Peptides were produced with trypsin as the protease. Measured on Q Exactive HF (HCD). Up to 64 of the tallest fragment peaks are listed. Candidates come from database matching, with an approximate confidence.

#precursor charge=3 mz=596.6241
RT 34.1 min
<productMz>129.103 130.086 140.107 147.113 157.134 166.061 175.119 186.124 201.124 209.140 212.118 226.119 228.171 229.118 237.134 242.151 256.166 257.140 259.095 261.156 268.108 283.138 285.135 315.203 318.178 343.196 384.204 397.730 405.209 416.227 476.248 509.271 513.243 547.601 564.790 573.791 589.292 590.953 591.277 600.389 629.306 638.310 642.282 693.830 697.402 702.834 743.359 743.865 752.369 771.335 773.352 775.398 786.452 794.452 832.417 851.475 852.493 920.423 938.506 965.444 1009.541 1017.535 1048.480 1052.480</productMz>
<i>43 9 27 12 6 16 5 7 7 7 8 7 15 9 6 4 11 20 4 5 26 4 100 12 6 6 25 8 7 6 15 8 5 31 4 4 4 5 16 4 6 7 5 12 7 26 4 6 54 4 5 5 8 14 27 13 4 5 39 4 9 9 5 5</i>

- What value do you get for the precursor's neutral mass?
  1786.850 Da, which is the difference m/z − 1.00728 multiplied by 3.

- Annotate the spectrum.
  129.103 (y1-H2O), 130.086 (y1-NH3), 147.113 (y1), 186.124 (int(GK)), 201.124 (int(VE-CO)), 209.140 (int(HV-CO)), 229.118 (int(VE)), 237.134 (int(HV)), 242.151 (int(GK(+56.03))), 257.140 (a2), 259.095 (int(EE)), 261.156 (y2), 285.135 (b2), 318.178 (y3), 384.204 (b3), 405.209 (y4), 476.248 (y5), 509.271 (y10++), 513.243 (b4), 547.601 (y15+++), 564.790 (y11-H2O++), 573.791 (y11++), 590.953 (parent-NH3+++), 591.277 (y6), 629.306 (y12-H2O++), 638.310 (y12++), 642.282 (b5), 693.830 (y13-H2O++), 702.834 (y13++), 743.359 (y14-H2O++), 743.865 (y14-NH3++), 752.369 (y14++), 771.335 (b6), 775.398 (y7), 832.417 (y8), 1017.535 (y10)

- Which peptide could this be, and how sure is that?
  FHVEEEGKGK(+56.03)DASGNK
Estimated confidence: 90%